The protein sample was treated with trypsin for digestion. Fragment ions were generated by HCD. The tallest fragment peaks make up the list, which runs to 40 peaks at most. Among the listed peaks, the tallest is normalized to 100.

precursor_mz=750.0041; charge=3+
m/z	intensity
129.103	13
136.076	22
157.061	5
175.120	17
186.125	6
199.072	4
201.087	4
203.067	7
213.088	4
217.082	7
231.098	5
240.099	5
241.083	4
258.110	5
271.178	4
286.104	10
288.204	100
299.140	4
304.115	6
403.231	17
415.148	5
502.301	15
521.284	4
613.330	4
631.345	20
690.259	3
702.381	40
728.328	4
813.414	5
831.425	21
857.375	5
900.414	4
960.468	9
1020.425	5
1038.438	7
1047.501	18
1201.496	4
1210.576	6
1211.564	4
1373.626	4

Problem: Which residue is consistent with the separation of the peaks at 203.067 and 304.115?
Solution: The difference is 101.048, which corresponds to threonine (T), residue mass 101.048.

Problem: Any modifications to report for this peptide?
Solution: No modification to report.

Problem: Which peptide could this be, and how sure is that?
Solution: SDTEQEGKYYSEEAEVDLR
Est. probability: 99%

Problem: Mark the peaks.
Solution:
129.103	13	n/a
136.076	22	immonium Y
157.061	5	n/a
175.120	17	y1
186.125	6	GK internal
199.072	4	DT-H2O internal
201.087	4	EA internal
203.067	7	b2
213.088	4	TE-H2O internal
217.082	7	DT internal
231.098	5	TE internal
240.099	5	EQ-H2O internal
241.083	4	n/a
258.110	5	EQ internal
271.178	4	y2-NH3
286.104	10	b3-H2O
288.204	100	y2
299.140	4	n/a
304.115	6	b3
403.231	17	y3
415.148	5	b4-H2O
502.301	15	y4
521.284	4	n/a
613.330	4	y5-H2O
631.345	20	y5
690.259	3	b6
702.381	40	y6
728.328	4	n/a
813.414	5	y7-H2O
831.425	21	y7
857.375	5	b8-H2O
900.414	4	n/a
960.468	9	y8
1020.425	5	b9-H2O
1038.438	7	b9
1047.501	18	y9
1201.496	4	b10
1210.576	6	n/a
1211.564	4	n/a
1373.626	4	y11

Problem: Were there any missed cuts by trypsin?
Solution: 1 left uncut: after K8.

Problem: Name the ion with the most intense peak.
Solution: m/z 288.204 = y2; the last 2 residues (LR), charge 1+.